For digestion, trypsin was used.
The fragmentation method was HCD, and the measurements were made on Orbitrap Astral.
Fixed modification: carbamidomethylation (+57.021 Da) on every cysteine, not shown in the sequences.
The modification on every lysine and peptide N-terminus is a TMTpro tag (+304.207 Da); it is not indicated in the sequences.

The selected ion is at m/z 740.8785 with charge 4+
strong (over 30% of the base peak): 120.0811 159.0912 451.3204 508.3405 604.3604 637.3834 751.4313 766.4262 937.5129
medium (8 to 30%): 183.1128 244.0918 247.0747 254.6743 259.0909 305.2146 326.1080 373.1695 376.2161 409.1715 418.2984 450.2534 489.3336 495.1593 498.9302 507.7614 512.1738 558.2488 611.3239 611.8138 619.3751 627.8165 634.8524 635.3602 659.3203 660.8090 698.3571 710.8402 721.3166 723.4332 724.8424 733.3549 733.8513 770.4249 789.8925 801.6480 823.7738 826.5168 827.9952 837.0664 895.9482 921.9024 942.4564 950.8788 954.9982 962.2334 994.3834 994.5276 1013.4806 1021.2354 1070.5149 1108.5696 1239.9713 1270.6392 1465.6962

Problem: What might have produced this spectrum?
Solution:
1. LADFWGNNNEILSGLDMEEGK (high)

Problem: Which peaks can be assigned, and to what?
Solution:
120.0811 → imm F
159.0912 → imm W
244.0918 → internal NE
247.0747 → internal DM
254.6743 → y2 2+
259.0909 → internal EE
305.2146 → cleaved tag
373.1695 → internal SGLD
418.2984 → b1
451.3204 → y1
489.3336 → b2
508.3405 → y2
604.3604 → b3
619.3751 → y3-H2O
637.3834 → y3
723.4332 → a4
751.4313 → b4
766.4262 → y4
937.5129 → b5
994.5276 → b6
1108.5696 → b7
1465.6962 → b10

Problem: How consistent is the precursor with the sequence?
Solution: Against the calculated m/z of 740.8793, the error is -1.1 ppm.

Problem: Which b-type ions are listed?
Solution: b1, b2, b3, b4, b5, b6, b7 and b10.

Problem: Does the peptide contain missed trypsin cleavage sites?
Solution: It has none.

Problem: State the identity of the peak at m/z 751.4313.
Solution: For m/z 751.4313, the assignment is b4: the first 4 residues (LADF), charge 1+.